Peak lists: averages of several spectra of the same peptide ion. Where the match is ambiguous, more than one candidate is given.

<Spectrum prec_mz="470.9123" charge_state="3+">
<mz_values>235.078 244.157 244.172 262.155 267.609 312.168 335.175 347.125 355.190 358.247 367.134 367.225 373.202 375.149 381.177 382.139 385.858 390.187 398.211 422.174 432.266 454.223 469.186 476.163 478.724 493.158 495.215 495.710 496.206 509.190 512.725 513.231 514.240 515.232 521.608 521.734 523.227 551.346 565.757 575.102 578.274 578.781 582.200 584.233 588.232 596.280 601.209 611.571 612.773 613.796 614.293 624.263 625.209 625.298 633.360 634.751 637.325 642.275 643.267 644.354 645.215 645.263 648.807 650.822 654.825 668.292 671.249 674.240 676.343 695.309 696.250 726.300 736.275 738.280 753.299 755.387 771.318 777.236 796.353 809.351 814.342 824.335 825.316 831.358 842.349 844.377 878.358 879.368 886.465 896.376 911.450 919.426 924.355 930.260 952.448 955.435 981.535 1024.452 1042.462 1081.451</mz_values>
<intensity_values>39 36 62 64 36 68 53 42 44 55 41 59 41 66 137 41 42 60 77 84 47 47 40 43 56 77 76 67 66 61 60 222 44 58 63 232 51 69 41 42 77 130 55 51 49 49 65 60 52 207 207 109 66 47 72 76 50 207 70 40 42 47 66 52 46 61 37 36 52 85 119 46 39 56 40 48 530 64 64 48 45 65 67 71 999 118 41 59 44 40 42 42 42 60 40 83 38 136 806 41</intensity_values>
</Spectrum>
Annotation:
- y3+ +HNK, 398.211
- y4+ +D, 513.231
- y5+ +E, 642.275
- y6+ +E, 771.318
- y7+ +A, 842.349
- y8+ +L, 955.435
- y9+ +S, 1042.462
- y9++, 521.734
- y10++ +L, 578.274
- y10+++, 385.858
- y11++ +A, 613.796
- y3-NH3+, 381.177
- y4-H2O+, 495.215
- y4-NH3+, 496.206
- y5-H2O+, 624.263
- y6-H2O+, 753.299
- y7-H2O+, 824.335
- y7-NH3+, 825.316
- y9-H2O+, 1024.452
- y9-H2O++, 512.725
- b6-H2O+, 551.346
- int. DHN, 367.134
- y4+ M+1, 514.240
- y11++ M+1, 614.293
Rank 1: AIALSLAEEDHNK - firm
Elemental formula: C60H99N17O22
Calculated mass: 1409.7151 Da
Share of listed intensity explained: 52%

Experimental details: The sample derives from Zea mays. The technique used to fragment the peptides was CID.